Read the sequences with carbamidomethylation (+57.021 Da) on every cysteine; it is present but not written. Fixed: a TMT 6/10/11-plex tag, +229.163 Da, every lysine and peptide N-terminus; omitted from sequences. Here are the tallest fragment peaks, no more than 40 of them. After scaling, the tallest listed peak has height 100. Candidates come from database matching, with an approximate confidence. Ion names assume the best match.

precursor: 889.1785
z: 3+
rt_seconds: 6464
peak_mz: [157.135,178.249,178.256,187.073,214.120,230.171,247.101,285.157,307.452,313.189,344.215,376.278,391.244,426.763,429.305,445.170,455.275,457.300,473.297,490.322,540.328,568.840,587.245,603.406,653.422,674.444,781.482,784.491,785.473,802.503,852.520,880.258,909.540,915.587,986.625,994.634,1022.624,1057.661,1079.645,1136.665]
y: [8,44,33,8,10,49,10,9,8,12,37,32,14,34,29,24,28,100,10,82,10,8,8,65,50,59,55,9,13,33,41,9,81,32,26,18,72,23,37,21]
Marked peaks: 376.28 is y1 +K, 490.32 is y2 +N, 603.41 is y3 +L, 674.44 is y4 +A, 802.50 is y5 +Q, 915.59 is y6 +L, 986.63 is y7 +A, 1057.66 is y8 +A, 344.22 is b1 +N, 457.30 is b2 +I, 653.42 is b4 +PV, 781.48 is b5 +Q, 852.52 is b6 +A, 909.54 is b7 +G, 1022.62 is b8 +L, 1079.65 is b9 +G, 1136.67 is b10 +G, 473.30 is y2-NH3, 785.47 is y5-NH3, 429.31 is a2, 994.63 is a8, 187.07 is internal AD, 214.12 is internal AAA, 285.16 is internal GLGG, 313.19 is internal ALQ, 230.17 is tag ion
Sequence: NIPVQAGLGGGSADAAAALQALNK, probability 99%
Molecular formula: C110[13C]8H199N31[15N]2O36
Calculated mass: 2664.4965 Da
Protein: 4-diphosphocytidyl-2-C-methyl-D-erythritol kinase (ispE, B8FY51)
Location: 91-114
Taxon: Desulfitobacterium hafniense
Order not shown by the fragments: P3-V4, G11-A16

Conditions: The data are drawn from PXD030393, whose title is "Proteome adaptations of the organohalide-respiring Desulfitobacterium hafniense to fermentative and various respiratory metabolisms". Biological source: Desulfitobacterium hafniense DCB-2. Proteolytic enzyme: trypsin. The instrument was Orbitrap Fusion Lumos, and the fragmentation method was HCD.